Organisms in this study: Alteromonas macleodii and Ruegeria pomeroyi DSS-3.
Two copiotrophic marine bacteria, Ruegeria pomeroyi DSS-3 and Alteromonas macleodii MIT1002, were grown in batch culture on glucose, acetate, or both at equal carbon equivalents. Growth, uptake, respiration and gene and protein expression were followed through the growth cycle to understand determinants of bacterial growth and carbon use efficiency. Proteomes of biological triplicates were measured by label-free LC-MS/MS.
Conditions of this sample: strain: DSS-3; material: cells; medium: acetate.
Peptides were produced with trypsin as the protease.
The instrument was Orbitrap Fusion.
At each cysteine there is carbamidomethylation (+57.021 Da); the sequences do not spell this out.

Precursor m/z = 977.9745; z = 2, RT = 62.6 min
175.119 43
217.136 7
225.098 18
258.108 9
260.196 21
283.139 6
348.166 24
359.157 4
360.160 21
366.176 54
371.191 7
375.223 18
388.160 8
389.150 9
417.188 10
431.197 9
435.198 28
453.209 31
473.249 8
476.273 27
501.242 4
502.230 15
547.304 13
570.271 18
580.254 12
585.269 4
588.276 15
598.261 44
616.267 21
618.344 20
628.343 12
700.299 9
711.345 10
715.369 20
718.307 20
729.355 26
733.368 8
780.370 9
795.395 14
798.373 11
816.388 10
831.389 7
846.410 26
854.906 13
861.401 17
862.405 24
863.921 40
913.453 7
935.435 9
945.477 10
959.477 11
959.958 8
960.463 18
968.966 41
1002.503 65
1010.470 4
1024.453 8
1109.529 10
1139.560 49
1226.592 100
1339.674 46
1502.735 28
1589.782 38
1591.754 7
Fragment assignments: 175.119 y1, 628.343 y6, 715.369 y7, 846.410 y8, 945.477 y9, 473.249 y9++, 1002.503 y10, 1139.560 y11, 1226.592 y12, 1339.674 y13, 1502.735 y14, 1589.782 y15, 795.395 y15++, 863.921 y16++, 913.453 y17++, 366.176 b3, 453.209 b4, 616.267 b5, 729.355 b6, 816.388 b7, 1010.470 b9, 1109.529 b10, 854.906 y16-H2O++, 348.166 b3-H2O, 435.198 b4-H2O, 598.261 b5-H2O, 711.345 b6-H2O, 798.373 b7-H2O, 935.435 b8-H2O, 588.276 a5, 968.966 prec-H2O++, 225.098 internal HS, 388.160 internal HSY, 501.242 internal HSYI
Hits:
#1 EVHSYISHGVMSGPAVER: 0.99
Mods: none | Theoretical neutral mass: 1953.9367 Da | Bond coverage: 13 of 17 | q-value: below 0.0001 | Source protein: Ribose-phosphate pyrophosphokinase (prs, Q5LNP4) | Location: 253-270 | Taxon: Ruegeria pomeroyi | Observed mass: 1953.934 Da | Order not shown by the fragments: G13-E17